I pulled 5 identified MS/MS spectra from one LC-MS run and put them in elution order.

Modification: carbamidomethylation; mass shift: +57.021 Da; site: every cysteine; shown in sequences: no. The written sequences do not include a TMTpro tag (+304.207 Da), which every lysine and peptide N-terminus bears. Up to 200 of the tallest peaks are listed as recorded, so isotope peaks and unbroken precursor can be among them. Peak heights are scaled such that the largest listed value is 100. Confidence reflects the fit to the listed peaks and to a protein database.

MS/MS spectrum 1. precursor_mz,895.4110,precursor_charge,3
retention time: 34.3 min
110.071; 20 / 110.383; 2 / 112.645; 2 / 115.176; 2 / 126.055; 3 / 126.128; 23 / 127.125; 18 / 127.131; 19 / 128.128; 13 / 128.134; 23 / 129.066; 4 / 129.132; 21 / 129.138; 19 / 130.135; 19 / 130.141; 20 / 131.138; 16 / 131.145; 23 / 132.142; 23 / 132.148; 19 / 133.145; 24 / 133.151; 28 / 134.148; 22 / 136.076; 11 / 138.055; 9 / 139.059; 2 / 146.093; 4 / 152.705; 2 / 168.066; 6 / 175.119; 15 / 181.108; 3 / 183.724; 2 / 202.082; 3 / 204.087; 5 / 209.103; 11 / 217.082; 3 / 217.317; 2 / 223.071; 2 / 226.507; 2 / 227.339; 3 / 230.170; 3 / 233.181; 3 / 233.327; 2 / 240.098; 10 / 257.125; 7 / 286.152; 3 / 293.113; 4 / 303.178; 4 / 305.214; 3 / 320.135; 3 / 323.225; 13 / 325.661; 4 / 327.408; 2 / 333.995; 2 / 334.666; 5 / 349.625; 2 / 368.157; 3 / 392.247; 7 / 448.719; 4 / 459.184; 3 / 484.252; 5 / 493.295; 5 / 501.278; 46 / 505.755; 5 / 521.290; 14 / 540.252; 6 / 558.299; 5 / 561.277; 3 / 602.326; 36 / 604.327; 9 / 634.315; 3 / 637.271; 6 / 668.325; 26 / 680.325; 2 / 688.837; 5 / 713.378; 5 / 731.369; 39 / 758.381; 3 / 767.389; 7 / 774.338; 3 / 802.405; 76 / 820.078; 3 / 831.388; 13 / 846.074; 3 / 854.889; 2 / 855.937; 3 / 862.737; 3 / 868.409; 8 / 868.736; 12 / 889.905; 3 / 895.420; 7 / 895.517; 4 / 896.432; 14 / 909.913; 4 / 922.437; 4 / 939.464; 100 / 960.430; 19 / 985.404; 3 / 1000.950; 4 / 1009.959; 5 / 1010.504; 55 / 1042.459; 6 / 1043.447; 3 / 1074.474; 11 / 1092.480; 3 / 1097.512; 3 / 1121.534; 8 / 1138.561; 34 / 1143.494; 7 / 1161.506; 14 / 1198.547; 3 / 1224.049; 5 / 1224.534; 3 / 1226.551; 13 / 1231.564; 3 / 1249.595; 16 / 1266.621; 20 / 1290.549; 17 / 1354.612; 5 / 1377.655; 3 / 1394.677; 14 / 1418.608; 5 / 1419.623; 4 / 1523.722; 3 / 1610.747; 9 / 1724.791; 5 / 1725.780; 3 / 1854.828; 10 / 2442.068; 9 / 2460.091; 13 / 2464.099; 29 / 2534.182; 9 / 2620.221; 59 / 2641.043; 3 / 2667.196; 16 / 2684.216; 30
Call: SEM(ox)YENSEQQQAHAETPTQR, 99%
Ions assigned:
ion	m/z
y1	175.119
y2	303.178
y4	501.278
y5	602.326
y6	731.369
y7	802.405
y8	939.464
y9	1010.504
y9 2+	505.755
y10	1138.561
y11	1266.621
y12	1394.677
y13	1523.722
y14	1610.747
y15	1724.791
b1	392.247
b2	521.290
b3	668.325
b4	831.388
b5	960.430
b6	1074.474
b7	1161.506
b8	1290.549
b9	1418.608
b16 2+	1092.480
y2-NH3	286.152
y4-NH3	484.252
y8-NH3	922.437
y10-NH3	1121.534
y11-NH3	1249.595
y12-NH3	1377.655
y12-H2O 2+	688.837
b3-CH4SO	604.327
b4-CH4SO	767.389
b5-CH4SO	896.432
b7-CH4SO	1097.512
b7-H2O	1143.494
b8-CH4SO	1226.551
b9-CH4SO	1354.612
a2	493.295
precursor	2684.216
int(AH-CO)	181.108
int(NS)	202.082
int(AH)	209.103
int(SE)	217.082
int(QQ)	257.125
int(YE)	293.113
int(NSEQ)	459.184
imm(H)	110.071
imm(Y)	136.076
cleaved tag	305.214
reporter	126.128
reporter	127.125
reporter	127.131
reporter	128.128
reporter	128.134
reporter	129.132
reporter	129.138
reporter	130.135
reporter	130.141
reporter	131.138
reporter	131.145
reporter	132.142
reporter	132.148
reporter	133.145
reporter	133.151
reporter	134.148
y15 isotope	1725.780

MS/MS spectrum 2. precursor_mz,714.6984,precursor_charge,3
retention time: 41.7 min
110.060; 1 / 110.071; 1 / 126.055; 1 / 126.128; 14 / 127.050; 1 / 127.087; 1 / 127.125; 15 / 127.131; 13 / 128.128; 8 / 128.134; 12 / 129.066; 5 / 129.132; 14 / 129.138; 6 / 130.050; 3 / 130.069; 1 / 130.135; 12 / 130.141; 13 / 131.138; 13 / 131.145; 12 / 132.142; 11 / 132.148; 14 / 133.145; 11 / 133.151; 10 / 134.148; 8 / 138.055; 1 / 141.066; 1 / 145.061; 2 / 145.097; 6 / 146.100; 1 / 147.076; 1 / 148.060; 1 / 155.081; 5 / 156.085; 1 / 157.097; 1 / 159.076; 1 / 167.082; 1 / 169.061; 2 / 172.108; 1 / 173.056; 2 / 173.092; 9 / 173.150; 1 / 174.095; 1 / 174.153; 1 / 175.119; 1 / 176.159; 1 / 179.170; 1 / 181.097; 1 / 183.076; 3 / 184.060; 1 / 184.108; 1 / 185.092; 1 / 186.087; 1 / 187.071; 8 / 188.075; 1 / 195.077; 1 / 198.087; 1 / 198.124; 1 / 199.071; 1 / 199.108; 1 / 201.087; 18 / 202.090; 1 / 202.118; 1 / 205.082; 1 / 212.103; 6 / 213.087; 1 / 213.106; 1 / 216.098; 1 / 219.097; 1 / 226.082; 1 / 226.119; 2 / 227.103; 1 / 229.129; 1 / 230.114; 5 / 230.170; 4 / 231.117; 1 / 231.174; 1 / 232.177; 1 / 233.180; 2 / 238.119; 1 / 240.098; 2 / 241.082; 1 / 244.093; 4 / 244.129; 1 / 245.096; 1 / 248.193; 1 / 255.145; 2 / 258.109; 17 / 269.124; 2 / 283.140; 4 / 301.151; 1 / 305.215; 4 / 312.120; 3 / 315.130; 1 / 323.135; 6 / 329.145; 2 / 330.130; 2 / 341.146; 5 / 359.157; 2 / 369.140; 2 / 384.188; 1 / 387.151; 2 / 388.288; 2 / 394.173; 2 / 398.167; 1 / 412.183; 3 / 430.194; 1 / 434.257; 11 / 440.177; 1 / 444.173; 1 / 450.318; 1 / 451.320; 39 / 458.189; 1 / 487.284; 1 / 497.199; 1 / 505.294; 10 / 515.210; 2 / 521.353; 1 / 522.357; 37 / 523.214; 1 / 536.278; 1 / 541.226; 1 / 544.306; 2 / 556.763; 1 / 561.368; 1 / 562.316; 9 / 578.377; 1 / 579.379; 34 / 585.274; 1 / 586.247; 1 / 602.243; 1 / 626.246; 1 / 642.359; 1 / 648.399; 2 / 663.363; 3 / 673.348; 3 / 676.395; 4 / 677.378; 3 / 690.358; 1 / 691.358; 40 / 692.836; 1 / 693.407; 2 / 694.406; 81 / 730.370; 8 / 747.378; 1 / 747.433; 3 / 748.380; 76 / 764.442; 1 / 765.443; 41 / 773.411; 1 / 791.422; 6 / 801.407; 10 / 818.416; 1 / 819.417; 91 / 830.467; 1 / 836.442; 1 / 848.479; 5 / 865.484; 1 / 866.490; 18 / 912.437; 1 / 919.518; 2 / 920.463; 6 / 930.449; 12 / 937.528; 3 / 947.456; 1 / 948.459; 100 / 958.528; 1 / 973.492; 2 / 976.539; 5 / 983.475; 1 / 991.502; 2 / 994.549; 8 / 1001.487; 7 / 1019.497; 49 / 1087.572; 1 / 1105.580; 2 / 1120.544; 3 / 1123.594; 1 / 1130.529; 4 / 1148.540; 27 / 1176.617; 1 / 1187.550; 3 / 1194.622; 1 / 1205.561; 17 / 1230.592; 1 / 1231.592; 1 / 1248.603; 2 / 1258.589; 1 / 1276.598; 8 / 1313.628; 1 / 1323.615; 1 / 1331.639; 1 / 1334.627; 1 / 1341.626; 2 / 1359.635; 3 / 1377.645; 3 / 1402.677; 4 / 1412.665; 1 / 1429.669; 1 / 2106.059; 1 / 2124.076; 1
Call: EAGEGAEAEGATADGAK, 99%
Ions assigned:
ion	m/z
y1	451.320
y2	522.357
y3	579.379
y4	694.406
y5	765.443
y6	866.490
y7	937.528
y8	994.549
y9	1123.594
y10	1194.622
b1	434.257
b2	505.294
b3	562.316
b4	691.358
b5	748.380
b6	819.417
b7	948.459
b8	1019.497
b9	1148.540
b10	1205.561
b11	1276.598
b12	1377.645
y3-H2O	561.368
y4-H2O	676.395
y4-NH3	677.378
y5-H2O	747.433
y6-H2O	848.479
y7-H2O	919.518
y8-H2O	976.539
y9-H2O	1105.580
y10-H2O	1176.617
b2-H2O	487.284
b3-H2O	544.306
b4-H2O	673.348
b5-H2O	730.370
b6-H2O	801.407
b7-H2O	930.449
b8-H2O	1001.487
b9-H2O	1130.529
b10-H2O	1187.550
b11-H2O	1258.589
b12-H2O	1359.635
a4	663.363
a6	791.422
a7	920.463
a8	991.502
a9	1120.544
a11	1248.603
int(AG)	129.066
int(DG-CO)	145.061
int(AT-CO)	145.097
int(AT-H2O)	155.081
int(GE-CO)	159.076
int(GE-H2O)	169.061
int(DG)	173.056
int(AT)	173.092
int(AE-H2O)	183.076
int(GE)	187.071
int(AE)	201.087
int(GAT-H2O)	212.103
int(GEG-H2O)	226.082
int(ATA-H2O)	226.119
int(GAT)	230.114
int(AGE-H2O)	240.098
int(GEG)	244.093
int(ATA)	244.129
int(AGE)	258.109
int(GATA)	301.151
int(EAE-H2O)	312.120
int(AGEG)	315.130
int(GAEA)	329.145
int(EAE)	330.130
int(EGAT)	359.157
int(EGAE)	387.151
cleaved tag	305.215
reporter	126.128
reporter	127.125
reporter	127.131
reporter	128.128
reporter	128.134
reporter	129.132
reporter	129.138
reporter	130.135
reporter	130.141
reporter	131.138
reporter	131.145
reporter	132.142
reporter	132.148
reporter	133.145
reporter	133.151
reporter	134.148
int(AT-CO) isotope	146.100
int(AT-H2O) isotope	156.085
int(AT) isotope	174.095
int(GE) isotope	188.075
int(AE) isotope	202.090
int(GAT-H2O) isotope	213.106
int(GAT) isotope	231.117
int(GEG) isotope	245.096

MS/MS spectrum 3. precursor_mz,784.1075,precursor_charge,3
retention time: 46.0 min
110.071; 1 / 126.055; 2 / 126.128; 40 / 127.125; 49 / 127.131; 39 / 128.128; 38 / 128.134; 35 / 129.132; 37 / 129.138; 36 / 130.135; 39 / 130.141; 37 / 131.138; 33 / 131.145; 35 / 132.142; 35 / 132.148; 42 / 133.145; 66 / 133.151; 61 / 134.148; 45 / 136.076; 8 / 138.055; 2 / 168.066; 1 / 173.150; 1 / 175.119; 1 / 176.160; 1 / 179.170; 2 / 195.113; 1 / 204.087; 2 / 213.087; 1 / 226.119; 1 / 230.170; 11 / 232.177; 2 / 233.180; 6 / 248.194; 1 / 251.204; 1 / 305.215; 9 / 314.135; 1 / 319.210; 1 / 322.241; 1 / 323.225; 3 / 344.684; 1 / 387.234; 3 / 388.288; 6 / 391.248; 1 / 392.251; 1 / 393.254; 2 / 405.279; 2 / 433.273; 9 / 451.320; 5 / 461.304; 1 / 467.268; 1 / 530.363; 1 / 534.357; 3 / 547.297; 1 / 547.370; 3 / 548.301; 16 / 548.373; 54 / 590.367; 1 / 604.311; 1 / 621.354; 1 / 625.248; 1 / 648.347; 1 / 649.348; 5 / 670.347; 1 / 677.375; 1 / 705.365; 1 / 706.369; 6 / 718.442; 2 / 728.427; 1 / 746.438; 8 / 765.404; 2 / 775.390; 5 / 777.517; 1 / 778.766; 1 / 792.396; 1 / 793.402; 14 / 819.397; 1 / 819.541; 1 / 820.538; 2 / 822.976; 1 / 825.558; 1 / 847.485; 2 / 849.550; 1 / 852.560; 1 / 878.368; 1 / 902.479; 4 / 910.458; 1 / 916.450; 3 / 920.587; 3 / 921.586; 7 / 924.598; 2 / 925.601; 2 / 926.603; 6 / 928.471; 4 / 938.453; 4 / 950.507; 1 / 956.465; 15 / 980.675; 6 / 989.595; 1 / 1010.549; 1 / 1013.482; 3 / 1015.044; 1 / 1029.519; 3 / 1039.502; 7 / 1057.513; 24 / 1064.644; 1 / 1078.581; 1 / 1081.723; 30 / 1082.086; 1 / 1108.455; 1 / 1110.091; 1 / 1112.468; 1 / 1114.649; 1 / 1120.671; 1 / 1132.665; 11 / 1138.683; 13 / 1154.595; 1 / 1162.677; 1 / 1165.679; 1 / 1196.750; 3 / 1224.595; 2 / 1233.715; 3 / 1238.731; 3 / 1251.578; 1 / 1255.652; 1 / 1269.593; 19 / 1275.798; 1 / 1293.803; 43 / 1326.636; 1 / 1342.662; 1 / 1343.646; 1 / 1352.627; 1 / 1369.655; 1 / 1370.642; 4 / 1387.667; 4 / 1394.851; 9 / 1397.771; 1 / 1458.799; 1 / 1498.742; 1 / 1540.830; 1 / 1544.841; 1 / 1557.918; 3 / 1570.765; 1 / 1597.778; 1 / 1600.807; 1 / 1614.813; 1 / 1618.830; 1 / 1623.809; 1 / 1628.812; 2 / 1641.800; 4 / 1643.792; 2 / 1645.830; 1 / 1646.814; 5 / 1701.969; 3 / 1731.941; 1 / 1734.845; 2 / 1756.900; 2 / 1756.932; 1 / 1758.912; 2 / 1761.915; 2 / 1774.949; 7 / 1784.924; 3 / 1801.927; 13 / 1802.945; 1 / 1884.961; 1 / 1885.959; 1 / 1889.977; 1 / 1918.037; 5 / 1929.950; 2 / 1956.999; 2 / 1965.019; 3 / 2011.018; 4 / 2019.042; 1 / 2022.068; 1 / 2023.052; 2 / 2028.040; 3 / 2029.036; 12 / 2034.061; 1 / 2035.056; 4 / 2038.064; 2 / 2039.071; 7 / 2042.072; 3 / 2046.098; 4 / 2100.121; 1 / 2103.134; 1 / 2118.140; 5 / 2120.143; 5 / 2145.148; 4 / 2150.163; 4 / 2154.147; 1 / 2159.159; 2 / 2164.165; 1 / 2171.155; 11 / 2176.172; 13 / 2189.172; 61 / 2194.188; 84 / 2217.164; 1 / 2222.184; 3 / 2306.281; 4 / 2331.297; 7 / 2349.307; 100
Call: QDTGSYTPDTKPK, 99%
Ions assigned:
ion	m/z
y1	451.320
y2	548.373
y3	980.675
y4	1081.723
y5	1196.750
y6	1293.803
y7	1394.851
y8	1557.918
y9 2+	822.976
y10	1701.969
y12	1918.037
b1	433.273
b2	548.301
b3	649.348
b4	706.369
b5	793.402
b6	956.465
b7	1057.513
b9	1269.593
b10	1370.642
b12 2+	950.507
y2-H2O	530.363
y5-NH3 2+	590.367
y6-H2O	1275.798
b5-H2O	775.390
b6-H2O	938.453
b7-H2O	1039.502
b9-H2O	1251.578
b10-H2O	1352.627
b11-H2O	1784.924
a1	405.279
a3	621.354
a5	765.404
a6	928.471
a7	1029.519
int(TPD)	314.135
int(PDTK)	746.438
imm(Y)	136.076
cleaved tag	305.215
reporter	126.128
reporter	127.125
reporter	127.131
reporter	128.128
reporter	128.134
reporter	129.132
reporter	129.138
reporter	130.135
reporter	130.141
reporter	131.138
reporter	131.145
reporter	132.142
reporter	132.148
reporter	133.145
reporter	133.151
reporter	134.148

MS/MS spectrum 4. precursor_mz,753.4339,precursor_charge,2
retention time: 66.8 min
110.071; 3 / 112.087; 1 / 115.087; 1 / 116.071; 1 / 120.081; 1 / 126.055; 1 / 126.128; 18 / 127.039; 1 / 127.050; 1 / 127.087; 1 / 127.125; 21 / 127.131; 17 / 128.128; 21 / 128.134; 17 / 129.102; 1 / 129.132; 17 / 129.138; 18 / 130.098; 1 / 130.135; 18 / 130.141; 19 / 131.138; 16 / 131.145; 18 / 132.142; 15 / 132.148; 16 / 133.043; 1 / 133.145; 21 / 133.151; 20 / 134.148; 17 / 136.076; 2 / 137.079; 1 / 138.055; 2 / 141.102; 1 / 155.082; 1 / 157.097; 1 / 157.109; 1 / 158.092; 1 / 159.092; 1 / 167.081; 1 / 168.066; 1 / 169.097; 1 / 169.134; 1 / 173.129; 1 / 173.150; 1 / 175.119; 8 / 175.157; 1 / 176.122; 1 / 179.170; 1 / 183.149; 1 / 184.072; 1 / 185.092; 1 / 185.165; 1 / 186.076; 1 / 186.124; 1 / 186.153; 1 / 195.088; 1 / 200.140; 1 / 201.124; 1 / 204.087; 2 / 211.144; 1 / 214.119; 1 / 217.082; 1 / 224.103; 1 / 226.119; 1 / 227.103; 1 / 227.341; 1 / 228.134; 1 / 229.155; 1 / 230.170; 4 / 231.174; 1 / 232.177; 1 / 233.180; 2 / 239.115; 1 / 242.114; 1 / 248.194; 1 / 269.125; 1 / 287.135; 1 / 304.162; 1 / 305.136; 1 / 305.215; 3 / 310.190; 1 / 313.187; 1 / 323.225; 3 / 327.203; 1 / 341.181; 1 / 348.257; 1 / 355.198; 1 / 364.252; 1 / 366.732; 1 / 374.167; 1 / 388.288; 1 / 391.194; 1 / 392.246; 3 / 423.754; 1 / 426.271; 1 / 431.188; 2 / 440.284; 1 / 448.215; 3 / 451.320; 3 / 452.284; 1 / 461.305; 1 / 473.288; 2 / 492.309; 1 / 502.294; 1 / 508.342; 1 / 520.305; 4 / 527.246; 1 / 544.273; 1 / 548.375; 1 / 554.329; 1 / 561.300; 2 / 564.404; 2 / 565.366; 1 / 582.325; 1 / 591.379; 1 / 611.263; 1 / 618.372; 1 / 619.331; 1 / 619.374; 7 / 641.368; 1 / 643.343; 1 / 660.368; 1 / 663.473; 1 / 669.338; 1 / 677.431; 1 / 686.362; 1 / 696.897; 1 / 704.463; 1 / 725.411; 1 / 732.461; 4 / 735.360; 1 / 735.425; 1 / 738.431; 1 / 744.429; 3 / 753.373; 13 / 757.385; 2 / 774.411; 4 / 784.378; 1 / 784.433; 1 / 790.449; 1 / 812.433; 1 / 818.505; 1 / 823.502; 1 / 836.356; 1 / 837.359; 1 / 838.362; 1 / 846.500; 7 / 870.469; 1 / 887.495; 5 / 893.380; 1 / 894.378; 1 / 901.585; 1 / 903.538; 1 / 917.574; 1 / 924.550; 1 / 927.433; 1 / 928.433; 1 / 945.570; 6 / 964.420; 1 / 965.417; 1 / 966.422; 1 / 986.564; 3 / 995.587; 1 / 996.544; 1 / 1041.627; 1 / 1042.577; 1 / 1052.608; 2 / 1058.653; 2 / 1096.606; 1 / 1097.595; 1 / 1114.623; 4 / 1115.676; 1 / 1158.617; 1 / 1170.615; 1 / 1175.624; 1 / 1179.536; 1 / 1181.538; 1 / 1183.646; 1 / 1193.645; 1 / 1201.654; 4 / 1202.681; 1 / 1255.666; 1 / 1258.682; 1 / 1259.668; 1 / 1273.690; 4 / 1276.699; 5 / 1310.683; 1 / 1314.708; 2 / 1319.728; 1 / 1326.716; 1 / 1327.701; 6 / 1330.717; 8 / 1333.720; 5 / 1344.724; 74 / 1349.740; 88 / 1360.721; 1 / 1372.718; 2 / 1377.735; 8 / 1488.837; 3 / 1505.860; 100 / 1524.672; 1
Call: SQVINVIGSER, 99%
Ions assigned:
ion	m/z
y1	175.119
y2	304.162
y3	391.194
y4	448.215
y5	561.300
y6	660.368
y7	774.411
y8	887.495
y9	986.564
y10	1114.623
b1	392.246
b2	520.305
b3	619.374
b4	732.461
b5	846.500
b6	945.570
b7	1058.653
b8	1115.676
y1-H2O	157.109
y1-NH3	158.092
y2-NH3	287.135
y3-NH3	374.167
y4-NH3	431.188
y5-NH3	544.273
y6-NH3	643.343
y7-NH3	757.385
y8-NH3	870.469
y10-H2O	1096.606
y10-NH3	1097.595
b2-H2O	502.294
b7-NH3	1041.627
a1	364.252
a2	492.309
a3	591.379
a4	704.463
a5	818.505
a6	917.574
precursor-H2O 2+	744.429
precursor	1505.860
imm(R-NH3)	112.087
cleaved tag	305.215
reporter	126.128
reporter	127.125
reporter	127.131
reporter	128.128
reporter	128.134
reporter	129.132
reporter	129.138
reporter	130.135
reporter	130.141
reporter	131.138
reporter	131.145
reporter	132.142
reporter	132.148
reporter	133.145
reporter	133.151
reporter	134.148
y1 isotope	176.122

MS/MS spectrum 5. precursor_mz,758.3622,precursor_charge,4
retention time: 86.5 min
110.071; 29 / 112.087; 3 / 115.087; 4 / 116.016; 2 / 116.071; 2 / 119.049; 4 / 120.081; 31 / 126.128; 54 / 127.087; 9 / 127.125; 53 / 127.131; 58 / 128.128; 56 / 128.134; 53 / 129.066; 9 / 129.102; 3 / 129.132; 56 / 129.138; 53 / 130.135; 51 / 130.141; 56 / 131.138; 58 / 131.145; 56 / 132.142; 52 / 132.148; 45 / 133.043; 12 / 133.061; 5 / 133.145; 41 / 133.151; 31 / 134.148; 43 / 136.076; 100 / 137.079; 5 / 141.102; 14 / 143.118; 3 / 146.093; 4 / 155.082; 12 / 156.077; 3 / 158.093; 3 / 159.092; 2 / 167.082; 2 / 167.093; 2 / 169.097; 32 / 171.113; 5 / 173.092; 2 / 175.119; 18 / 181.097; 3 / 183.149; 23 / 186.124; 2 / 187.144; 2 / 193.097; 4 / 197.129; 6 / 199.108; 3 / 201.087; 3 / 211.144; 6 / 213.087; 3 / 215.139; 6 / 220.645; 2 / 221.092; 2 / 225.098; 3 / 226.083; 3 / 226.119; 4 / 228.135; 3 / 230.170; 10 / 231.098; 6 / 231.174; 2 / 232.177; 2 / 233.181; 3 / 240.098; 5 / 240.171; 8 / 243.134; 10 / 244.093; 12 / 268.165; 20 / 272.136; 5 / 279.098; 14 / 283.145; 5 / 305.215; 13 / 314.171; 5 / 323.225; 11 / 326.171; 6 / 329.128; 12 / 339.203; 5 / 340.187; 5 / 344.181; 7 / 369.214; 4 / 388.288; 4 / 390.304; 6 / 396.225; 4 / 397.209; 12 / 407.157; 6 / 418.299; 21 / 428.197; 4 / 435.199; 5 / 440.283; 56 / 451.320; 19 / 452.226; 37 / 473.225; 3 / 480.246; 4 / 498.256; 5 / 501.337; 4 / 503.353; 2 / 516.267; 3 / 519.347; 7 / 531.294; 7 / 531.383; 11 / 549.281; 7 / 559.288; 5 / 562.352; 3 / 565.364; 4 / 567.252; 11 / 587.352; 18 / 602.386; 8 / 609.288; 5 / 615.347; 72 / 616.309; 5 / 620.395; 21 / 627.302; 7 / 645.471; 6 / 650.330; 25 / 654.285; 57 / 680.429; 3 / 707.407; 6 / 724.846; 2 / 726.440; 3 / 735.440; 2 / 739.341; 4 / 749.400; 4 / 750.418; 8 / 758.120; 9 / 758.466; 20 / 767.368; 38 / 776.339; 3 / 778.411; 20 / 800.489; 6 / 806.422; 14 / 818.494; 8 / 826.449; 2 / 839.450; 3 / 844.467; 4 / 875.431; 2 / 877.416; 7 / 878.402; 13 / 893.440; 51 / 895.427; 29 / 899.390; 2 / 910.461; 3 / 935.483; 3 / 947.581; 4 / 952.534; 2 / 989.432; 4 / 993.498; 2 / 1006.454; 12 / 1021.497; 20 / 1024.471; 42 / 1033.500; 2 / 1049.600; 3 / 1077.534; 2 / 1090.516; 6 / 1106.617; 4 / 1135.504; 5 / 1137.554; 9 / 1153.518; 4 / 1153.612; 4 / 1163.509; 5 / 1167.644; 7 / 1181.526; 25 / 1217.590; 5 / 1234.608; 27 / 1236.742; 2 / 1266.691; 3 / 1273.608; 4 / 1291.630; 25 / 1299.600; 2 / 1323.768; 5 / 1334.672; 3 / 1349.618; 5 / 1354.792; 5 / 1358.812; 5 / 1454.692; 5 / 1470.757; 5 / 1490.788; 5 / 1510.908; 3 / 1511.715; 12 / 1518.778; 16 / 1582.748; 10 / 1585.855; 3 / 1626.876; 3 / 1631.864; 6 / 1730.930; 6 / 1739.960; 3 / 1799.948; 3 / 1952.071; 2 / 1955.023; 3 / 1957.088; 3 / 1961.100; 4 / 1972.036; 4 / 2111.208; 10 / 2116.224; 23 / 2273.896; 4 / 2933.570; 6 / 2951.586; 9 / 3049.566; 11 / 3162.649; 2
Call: YFYDQCPAVAGYGPIEQLSDYNR, 99%
Ions assigned:
ion	m/z
y1	175.119
y3	452.226
y4	567.252
y5	654.285
y6	767.368
y7	895.427
y8	1024.471
y9	1137.554
y10	1234.608
y11	1291.630
y12	1454.692
y13	1511.715
y14	1582.748
b2	615.347
b3	778.411
b4	893.440
b5	1021.497
b6	1181.526
b8	1349.618
y1-NH3	158.093
y2-NH3	272.136
y3-NH3	435.199
y7-H2O	877.416
y7-NH3	878.402
y8-H2O	1006.454
y10-NH3	1217.590
y10-NH3 2+	609.288
y11-H2O	1273.608
b4-H2O	875.431
b6-H2O	1163.509
a1	440.283
a2	587.352
a3	750.418
a5	993.498
int(GP-CO)	127.087
int(AG)	129.066
int(PA-CO)	141.102
int(AV-CO)	143.118
int(GP)	155.082
int(PA)	169.097
int(AV)	171.113
int(PI-CO)	183.149
int(GY-CO)	193.097
int(PI)	211.144
int(IE-CO)	215.139
int(GY)	221.092
int(VAG)	228.135
int(IE)	243.134
int(DQ)	244.093
int(PAV)	268.165
int(YD)	279.098
int(CPA)	329.128
int(PAVA)	339.203
int(PIE)	340.187
int(PAVAG)	396.225
int(GPIE)	397.209
int(YDQ)	407.157
int(CPAV)	428.197
int(PAVAGY)	559.288
imm(R-NH3)	112.087
imm(F)	120.081
imm(C(cam))	133.043
imm(Y)	136.076
cleaved tag	305.215
reporter	126.128
reporter	127.125
reporter	127.131
reporter	128.128
reporter	128.134
reporter	129.132
reporter	129.138
reporter	130.135
reporter	130.141
reporter	131.138
reporter	131.145
reporter	132.142
reporter	132.148
reporter	133.145
reporter	133.151
reporter	134.148
imm(Y) isotope	137.079

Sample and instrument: The sample analysed here came from Rattus norvegicus. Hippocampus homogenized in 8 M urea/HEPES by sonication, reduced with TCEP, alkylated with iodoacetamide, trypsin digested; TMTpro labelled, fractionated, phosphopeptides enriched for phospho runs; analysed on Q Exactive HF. The sample: material: hippocampus; time: young adult (8 weeks old at start); tmt mix: ethanol gavage and water gavage rats; fraction: 3. Cleavage enzyme: trypsin. Which instrument? Q Exactive HF.